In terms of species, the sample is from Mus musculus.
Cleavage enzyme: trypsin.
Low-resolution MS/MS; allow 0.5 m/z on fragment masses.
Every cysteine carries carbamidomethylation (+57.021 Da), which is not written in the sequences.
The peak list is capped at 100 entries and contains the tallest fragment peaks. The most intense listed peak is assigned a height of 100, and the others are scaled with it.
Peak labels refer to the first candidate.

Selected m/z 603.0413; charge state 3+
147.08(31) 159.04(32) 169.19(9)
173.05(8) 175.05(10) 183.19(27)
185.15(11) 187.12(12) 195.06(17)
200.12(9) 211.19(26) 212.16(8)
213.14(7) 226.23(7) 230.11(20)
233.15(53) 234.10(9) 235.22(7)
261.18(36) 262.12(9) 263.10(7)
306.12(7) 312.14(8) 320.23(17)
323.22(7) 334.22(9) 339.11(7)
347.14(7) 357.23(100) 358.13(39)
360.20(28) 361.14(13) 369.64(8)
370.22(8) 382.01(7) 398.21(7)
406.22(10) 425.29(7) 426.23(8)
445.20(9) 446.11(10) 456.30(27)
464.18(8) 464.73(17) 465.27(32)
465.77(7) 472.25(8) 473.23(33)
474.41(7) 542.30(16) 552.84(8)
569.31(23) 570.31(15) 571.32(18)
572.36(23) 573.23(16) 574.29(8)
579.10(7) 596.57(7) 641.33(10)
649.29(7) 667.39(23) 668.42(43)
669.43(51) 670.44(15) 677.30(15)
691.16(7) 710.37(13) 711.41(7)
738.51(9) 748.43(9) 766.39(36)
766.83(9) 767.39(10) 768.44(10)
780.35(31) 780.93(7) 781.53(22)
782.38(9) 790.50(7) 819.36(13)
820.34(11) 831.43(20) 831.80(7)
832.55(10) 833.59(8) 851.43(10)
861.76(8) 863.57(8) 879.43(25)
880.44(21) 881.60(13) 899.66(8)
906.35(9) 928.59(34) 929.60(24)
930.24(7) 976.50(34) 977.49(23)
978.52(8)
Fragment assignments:
ion	m/z
y1	147.08
a2	183.19
b2	211.19
y3	357.23
y4	456.30
y8 2+	465.27
y5	569.31
b13-H2O 2+	667.39
y6	668.42
b8	780.35
y7 or b16 2+	831.43
b9	879.43
y8	928.59
y8 isotope	929.60
b10	976.50
b10 isotope	977.49
Putative IDs:
- IPPKSSVAVPYVIVPLK (prob. 99%)
Mods: none | Elemental formula: C88H147N19O21 | Calculated monoisotopic mass: 1806.1019 Da | Mass error: +0.1 ppm | Share of listed intensity explained: 33% | Order not shown by the fragments: I1-P2, P3-A8, P15-L16